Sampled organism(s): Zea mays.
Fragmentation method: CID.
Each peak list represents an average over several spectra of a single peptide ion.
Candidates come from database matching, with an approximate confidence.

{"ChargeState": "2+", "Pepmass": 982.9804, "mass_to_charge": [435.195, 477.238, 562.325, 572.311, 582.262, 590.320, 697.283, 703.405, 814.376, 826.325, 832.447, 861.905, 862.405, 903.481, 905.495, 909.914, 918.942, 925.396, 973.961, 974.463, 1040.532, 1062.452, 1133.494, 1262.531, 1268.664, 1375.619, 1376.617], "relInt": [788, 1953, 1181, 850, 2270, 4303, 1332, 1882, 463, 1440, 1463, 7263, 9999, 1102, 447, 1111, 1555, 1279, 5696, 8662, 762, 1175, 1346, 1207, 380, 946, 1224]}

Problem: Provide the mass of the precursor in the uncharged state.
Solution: Mass (neutral) 1963.946 Da, computed as (m/z − 1.00728) × 2.

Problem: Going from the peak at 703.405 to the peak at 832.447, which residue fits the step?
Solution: The two peaks differ by 129.042; this matches glutamate (E), residue mass 129.043.

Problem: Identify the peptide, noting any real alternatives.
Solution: ELPHIIEAHVEDFC(+57.02)QK, near certain

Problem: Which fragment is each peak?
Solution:
- y3, 435.195
- y4, 582.262
- y5, 697.283
- y6, 826.325
- y7, 925.396
- y8, 1062.452
- y9, 1133.494
- y10, 1262.531
- y11, 1375.619
- y14++, 861.905
- b4, 477.238
- b5, 590.320
- b6, 703.405
- b7, 832.447
- b8, 903.481
- b9, 1040.532
- b15++, 909.914
- b5-H2O, 572.311
- a5, 562.325
- prec-H2O++, 973.961
- prec-NH3++, 974.463
- y14++ M+1, 862.405
- y11 M+1, 1376.617

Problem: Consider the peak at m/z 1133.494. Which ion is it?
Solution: The peak at m/z 1133.494 comes from y9, that is, the last 9 residues (AHVEDFCQK), charge 1+.

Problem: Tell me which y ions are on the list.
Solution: y3, y4, y5, y6, y7, y8, y9, y10, y11 and y14.